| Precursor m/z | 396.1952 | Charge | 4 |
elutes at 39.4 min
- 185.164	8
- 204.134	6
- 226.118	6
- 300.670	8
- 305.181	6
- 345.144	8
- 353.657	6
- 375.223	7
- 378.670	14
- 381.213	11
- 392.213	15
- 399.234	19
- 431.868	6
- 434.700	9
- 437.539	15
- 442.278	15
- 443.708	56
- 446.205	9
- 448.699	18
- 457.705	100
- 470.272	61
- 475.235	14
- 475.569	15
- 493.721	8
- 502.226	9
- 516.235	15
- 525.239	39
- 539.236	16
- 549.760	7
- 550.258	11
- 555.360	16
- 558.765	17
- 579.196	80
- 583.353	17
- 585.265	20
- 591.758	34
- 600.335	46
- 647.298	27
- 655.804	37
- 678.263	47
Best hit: GTIGHIAPEYLSTGK and a calcium ion in place of two protons (+37.947 Da), position not fixed by the fragments - 90%
Labelled peaks: 204.13 -> y2; 305.18 -> y3; 392.21 -> y4; 502.23 -> y9^2; 558.77 -> y10^2; 655.80 -> y12^2; 437.54 -> y12^3; 475.24 -> y13^3; 457.71 -> b9^2; 539.24 -> b10^2; 549.76 -> y10-18^2; 647.30 -> y12-17^2; 448.70 -> b9-18^2; 475.57 -> y13^3 M+1

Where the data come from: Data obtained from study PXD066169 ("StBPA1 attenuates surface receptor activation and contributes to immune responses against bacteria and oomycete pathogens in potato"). In terms of species, the sample is from Solanum tuberosum. Sample details: material: recombinant protein (GST-StBPA) in vitro kinase reaction; treatment: MBP-StBAK1 kinase domain. Protein cleavage by trypsin. Data were collected on Q Exactive.